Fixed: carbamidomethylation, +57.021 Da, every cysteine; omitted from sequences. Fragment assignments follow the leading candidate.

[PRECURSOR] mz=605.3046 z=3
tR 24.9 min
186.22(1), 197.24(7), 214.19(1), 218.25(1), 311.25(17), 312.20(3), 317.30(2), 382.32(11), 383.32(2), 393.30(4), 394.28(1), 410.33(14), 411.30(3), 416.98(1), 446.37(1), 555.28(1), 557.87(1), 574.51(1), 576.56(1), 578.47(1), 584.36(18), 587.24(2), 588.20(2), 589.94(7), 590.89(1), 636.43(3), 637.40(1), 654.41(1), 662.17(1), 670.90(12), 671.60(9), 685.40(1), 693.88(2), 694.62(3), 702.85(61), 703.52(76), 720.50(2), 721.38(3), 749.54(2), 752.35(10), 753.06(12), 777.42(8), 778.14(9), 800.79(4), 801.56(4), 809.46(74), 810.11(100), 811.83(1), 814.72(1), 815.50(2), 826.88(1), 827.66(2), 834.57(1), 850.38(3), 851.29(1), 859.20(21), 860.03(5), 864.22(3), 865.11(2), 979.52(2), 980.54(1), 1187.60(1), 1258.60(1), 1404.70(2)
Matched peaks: [(721.38, "y6"), (589.94, "y10 2+"), (702.85, "y12 2+ +PE"), (752.35, "y13 2+ +V"), (809.46, "y14 2+ +N"), (859.20, "y15 2+ +V"), (197.24, "b2 +PV"), (311.25, "b3 +N"), (410.33, "b4 +V"), (636.43, "b6 +PE"), (693.88, "y12-H2O 2+"), (393.30, "b4-NH3"), (382.32, "a4"), (394.28, "b4-NH3 isotope"), (411.30, "b4 isotope"), (637.40, "b6 isotope")]
Ranked matches:
- PVNVPEAQEEM(ox)KEVAK [99%]
Mods: oxidation on M11
Chemical formula: C77H128N20O28S
Calculated mass: 1812.8928 Da
Mass error: -0.4 ppm
Explained intensity: 43%
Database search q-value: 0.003
Protein: Bifunctional glutamate/proline--tRNA ligase (EPRS1, P07814)
Location: 517-532
Organism: Homo sapiens
Peptide ends: one end was not made by the enzyme
Residues whose order the peaks leave open: P5-E6, A7-E10, M11-K16

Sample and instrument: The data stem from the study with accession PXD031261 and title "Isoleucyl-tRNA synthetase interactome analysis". The sample was taken from Homo sapiens. Sample details: strain: HEK293T; material: cells; extract: anti-Flag affinity purification eluate, in-gel tryptic digest. enzyme=trypsin. Instrument: Orbitrap Fusion Lumos; fragmentation: CID. Expect fragment mass errors of up to 0.5 m/z.